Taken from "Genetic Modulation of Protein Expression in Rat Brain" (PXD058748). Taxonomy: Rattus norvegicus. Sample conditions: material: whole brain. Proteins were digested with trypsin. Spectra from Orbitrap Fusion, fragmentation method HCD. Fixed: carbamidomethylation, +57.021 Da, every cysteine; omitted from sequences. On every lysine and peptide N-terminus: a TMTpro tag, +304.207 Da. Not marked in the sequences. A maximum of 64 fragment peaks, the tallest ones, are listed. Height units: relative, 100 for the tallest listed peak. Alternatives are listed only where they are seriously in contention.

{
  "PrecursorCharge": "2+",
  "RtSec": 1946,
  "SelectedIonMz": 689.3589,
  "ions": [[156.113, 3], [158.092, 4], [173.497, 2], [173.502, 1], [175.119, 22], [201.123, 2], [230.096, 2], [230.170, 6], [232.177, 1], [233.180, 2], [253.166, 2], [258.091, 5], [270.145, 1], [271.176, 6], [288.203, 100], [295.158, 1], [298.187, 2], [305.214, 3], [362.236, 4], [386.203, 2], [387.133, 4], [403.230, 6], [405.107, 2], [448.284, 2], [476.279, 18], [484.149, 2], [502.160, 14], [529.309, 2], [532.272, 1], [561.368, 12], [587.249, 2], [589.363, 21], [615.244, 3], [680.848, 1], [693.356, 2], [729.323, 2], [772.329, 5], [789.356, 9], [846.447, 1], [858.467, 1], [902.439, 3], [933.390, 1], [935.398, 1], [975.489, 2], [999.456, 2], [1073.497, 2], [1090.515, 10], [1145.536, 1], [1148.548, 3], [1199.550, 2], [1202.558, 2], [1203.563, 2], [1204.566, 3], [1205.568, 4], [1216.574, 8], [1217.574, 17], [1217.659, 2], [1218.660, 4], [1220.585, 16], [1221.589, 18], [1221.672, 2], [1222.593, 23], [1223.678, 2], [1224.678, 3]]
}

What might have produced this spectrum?
  GNLPCEDLR	99%

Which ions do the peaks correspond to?
175.119 = y1+; 288.203 = y2+; 403.230 = y3+; 532.272 = y4+; 789.356 = y6+; 902.439 = y7+; 362.236 = b1+; 476.279 = b2+; 589.363 = b3+; 846.447 = b5+; 975.489 = b6+; 1090.515 = b7+; 158.092 = y1-NH3+; 271.176 = y2-NH3+; 386.203 = y3-NH3+; 772.329 = y6-NH3+; 999.456 = y8-NH3+; 1073.497 = b7-NH3+; 448.284 = a2+; 561.368 = a3+; 680.848 = p-NH3++; 230.096 = int(PC-CO); 258.091 = int(PC); 387.133 = int(PCE); 405.107 = int(CED); 502.160 = int(PCED); 615.244 = int(PCEDL); 305.214 = whole tag

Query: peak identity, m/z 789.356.
m/z 789.356 is assigned as y6+, that is, the last 6 residues (PCEDLR), charge 1+.

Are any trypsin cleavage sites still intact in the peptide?
It has none.